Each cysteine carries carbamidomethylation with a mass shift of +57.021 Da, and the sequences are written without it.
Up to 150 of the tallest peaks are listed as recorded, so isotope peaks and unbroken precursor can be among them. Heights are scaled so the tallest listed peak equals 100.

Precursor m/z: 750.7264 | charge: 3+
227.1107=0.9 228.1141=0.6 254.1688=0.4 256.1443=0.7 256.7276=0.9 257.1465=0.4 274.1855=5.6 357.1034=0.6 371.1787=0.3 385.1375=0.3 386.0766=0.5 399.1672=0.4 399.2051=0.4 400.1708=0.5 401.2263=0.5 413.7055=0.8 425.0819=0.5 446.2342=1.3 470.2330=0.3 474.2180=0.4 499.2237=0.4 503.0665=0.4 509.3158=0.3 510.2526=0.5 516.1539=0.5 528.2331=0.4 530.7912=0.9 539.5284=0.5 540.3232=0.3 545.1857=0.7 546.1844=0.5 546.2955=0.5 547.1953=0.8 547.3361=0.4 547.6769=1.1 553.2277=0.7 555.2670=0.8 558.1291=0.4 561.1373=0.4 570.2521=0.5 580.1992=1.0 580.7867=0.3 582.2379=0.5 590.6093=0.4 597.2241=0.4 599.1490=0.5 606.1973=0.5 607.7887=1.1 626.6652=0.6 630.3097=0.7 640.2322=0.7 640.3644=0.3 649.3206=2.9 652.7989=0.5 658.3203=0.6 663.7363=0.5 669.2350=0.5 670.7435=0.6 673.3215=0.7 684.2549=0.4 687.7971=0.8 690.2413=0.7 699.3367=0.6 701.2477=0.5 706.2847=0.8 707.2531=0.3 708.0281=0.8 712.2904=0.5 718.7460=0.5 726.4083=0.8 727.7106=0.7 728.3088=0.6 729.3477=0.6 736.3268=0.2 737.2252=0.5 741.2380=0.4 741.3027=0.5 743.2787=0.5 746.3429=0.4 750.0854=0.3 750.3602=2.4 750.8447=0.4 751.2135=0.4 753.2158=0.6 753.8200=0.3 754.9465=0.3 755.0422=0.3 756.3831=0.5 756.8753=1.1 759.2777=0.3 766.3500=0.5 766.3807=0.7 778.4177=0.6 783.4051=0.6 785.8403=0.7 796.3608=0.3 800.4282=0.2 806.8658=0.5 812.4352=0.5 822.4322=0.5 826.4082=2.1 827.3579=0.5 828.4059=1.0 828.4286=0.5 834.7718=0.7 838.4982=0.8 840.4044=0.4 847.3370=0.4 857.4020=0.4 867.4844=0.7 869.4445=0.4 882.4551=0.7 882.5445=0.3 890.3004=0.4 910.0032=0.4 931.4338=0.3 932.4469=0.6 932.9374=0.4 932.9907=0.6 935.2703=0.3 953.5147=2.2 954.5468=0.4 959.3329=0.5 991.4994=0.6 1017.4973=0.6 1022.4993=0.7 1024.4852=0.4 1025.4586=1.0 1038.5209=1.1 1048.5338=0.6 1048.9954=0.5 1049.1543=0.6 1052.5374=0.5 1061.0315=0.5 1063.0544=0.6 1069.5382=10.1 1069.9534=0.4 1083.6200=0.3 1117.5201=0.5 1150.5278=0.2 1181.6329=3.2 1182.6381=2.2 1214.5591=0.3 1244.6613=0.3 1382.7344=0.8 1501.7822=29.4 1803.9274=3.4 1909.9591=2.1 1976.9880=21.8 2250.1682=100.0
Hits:
- LRAPAMVVDLDSRPAPDGDVR [fairly confident]
Modified residues: none | Precursor mass error: -0.6 ppm | Cleavages seen: 13 of 20 | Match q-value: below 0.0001 | Residues whose order the peaks leave open: L1-A3, P4-A5, L10-D11, S12-R13, P16-D17, G18-D19
Labelled peaks: 2250.17 precursor, 1976.99 b19, 1069.54 y10, 274.19 y2, 1181.63 b11, 649.32 y12++, 953.51 b9, 1182.64 b11 isotope, 1909.96 y18, 826.41 y8, 446.23 y4, 1038.52 b20++, 413.71 y8++, 838.50 b8, 553.23 internal PAPDGD, 729.35 y7, 658.32 y6, 756.38 y14++, 399.21 internal PAMV, 385.14 internal PDGD, 509.32 b5, 640.36 b6

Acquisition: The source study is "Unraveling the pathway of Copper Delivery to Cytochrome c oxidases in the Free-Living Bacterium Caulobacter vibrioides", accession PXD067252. Origin (species): Caulobacter vibrioides NA1000. Recorded for this sample: strain: NA1000; material: whole cells. The peptides come from proteins digested with trypsin. The spectra were recorded on timsTOF Pro.